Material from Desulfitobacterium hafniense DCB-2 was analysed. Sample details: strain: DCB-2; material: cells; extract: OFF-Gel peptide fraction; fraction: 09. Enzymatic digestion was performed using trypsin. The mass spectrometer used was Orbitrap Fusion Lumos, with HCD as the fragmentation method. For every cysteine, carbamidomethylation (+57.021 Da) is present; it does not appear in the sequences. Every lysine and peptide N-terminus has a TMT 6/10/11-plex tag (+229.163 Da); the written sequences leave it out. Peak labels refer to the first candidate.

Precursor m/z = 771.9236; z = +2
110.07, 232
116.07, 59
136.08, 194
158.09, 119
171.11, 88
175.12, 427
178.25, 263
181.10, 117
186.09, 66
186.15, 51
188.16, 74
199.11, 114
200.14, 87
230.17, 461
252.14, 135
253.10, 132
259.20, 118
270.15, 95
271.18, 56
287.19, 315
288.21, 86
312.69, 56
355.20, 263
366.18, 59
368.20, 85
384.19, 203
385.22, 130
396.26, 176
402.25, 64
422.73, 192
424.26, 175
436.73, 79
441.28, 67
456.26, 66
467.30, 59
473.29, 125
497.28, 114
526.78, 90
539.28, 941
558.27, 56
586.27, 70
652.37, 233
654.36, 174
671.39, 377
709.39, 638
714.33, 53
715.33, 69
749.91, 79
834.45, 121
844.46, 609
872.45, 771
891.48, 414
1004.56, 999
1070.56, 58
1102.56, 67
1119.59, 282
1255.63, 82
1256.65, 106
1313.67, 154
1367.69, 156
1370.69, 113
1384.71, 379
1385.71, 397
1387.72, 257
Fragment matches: 175.12 = y_1 +R | 288.21 = y_2 +L | 402.25 = y_3 +N | 473.29 = y_4 +A | 671.39 = y_6 +PT | 834.45 = y_7 +Y | 891.48 = y_8 +G | 1004.56 = y_9 +L | 1119.59 = y_10 +D | 1256.65 = y_11 +H | 287.19 = b_1 +G | 424.26 = b_2 +H | 539.28 = b_3 +D | 652.37 = b_4 +L | 709.39 = b_5 +G | 872.45 = b_6 +Y | 436.73 = b_6 2+ | 1070.56 = b_8 +PT | 1255.63 = b_10 +AN | 158.09 = y_1-NH3 | 271.18 = y_2-NH3 | 385.22 = y_3-NH3 | 456.26 = y_4-NH3 | 654.36 = y_6-NH3 | 1102.56 = y_10-NH3 | 526.78 = b_8-H2O 2+ | 259.20 = a_1 | 396.26 = a_2 | 844.46 = a_6 | 171.11 = internal-LG | 181.10 = internal-PT-H2O | 186.09 = internal-AN | 199.11 = internal-PT | 252.14 = internal-PTA-H2O | 253.10 = internal-HD | 270.15 = internal-PTA | 366.18 = internal-HDL | 384.19 = internal-PTAN | 497.28 = internal-PTANL | 110.07 = imm(H) | 136.08 = imm(Y) | 230.17 = intact tag
Candidates, best first: {"GHDLGYPTANLR": "99%"}
Mods: only the fixed ones
Formula: C65[13C]4H108N19[15N]O20
Explained intensity: 77%
Protein: Riboflavin biosynthesis protein (Dhaf_3672, B8FR02)
Location: 198-209
Species: Desulfitobacterium hafniense